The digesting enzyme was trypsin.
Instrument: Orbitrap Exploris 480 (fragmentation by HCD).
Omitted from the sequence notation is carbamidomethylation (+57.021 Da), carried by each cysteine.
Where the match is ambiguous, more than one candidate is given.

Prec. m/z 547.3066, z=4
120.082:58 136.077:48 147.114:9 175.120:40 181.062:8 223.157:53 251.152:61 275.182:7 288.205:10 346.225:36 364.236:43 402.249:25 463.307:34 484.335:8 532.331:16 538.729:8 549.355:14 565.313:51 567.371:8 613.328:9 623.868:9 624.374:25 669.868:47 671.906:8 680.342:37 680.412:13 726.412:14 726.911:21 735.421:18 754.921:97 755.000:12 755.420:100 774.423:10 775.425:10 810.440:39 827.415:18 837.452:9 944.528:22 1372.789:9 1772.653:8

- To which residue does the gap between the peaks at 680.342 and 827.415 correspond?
  The peaks are 147.073 apart, matching phenylalanine (F) with residue mass 147.068.

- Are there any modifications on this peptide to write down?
  Modifications to report: none.

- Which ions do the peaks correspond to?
  175.120 y1; 288.205 y2; 402.249 y3; 565.313 y4; 680.342 y5; 827.415 y6; 613.328 y9(2+); 669.868 y10(2+); 726.412 y11(2+); 754.921 y12(2+); 251.152 b2; 364.236 b3; 463.307 b4; 735.421 b7; 623.868 b11(2+); 680.412 b12(2+); 810.440 y13-NH3(2+); 346.225 b3-H2O; 532.331 b5-H2O; 671.906 b12-NH3(2+); 223.157 a2; 120.082 immonium F; 136.077 immonium Y; 726.911 y11(2+) M+1; 755.420 y12(2+) M+1

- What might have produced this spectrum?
  1) HILVSQGLIRELFDYNLR - almost certain, 99%

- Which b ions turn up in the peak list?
  b2, b3, b4, b7, b11 and b12.

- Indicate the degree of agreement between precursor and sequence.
  From the calculated m/z, 547.3075, an error of -1.6 ppm follows.